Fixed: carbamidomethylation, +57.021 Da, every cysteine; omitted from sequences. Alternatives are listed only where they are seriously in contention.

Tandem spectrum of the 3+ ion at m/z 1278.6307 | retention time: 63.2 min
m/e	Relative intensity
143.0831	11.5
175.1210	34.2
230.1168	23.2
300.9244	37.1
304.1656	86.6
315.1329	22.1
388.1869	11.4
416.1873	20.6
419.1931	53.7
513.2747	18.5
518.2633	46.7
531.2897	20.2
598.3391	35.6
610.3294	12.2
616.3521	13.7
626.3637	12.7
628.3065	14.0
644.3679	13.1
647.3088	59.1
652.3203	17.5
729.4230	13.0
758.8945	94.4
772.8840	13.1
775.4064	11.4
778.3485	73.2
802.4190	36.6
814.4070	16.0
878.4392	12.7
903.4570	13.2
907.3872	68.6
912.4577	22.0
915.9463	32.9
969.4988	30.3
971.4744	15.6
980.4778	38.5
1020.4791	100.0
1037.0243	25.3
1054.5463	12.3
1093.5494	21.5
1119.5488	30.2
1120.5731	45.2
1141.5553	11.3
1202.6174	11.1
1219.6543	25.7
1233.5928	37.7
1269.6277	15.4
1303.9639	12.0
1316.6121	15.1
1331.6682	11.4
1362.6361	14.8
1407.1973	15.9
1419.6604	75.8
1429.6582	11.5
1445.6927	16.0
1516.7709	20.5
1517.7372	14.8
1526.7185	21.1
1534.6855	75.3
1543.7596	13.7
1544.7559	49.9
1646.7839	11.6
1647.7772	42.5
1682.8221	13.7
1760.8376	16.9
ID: STLSAAIMGHPSYEVTQGEILLDGENVLEMEVDER isolated at M+1 - 0.90
Explained intensity: 67%
Precursor neutral mass: 3832.870 Da (M+1 peak)
Stretches of unproven order: S1-A6, G9-H10, P11-E14, T16-G18
Explained peaks: 143.0831 (int AA); 175.1210 (y1); 230.1168 (int TQ); 304.1656 (y2); 315.1329 (int QGE); 419.1931 (y3); 513.2747 (b6-H2O); 518.2633 (y4); 531.2897 (b6); 626.3637 (b7-H2O); 644.3679 (b7); 647.3088 (y5); 772.8840 (b15²⁺); 775.4064 (b8); 778.3485 (y6); 878.4392 (b17-H2O²⁺); 907.3872 (y7); 915.9463 (b18²⁺); 969.4988 (b10); 971.4744 (b19-H2O²⁺); 980.4778 (b19²⁺); 1020.4791 (y8); 1037.0243 (b20²⁺); 1093.5494 (b21²⁺); 1119.5488 (y9); 1233.5928 (y10); 1362.6361 (y11); 1407.1973 (b27²⁺); 1419.6604 (y12); 1445.6927 (b14); 1516.7709 (a15); 1534.6855 (y13); 1544.7559 (b15); 1647.7772 (y14); 1760.8376 (y15)

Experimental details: Enzyme: trypsin. Acquisition: HCD on Q Exactive HF-X.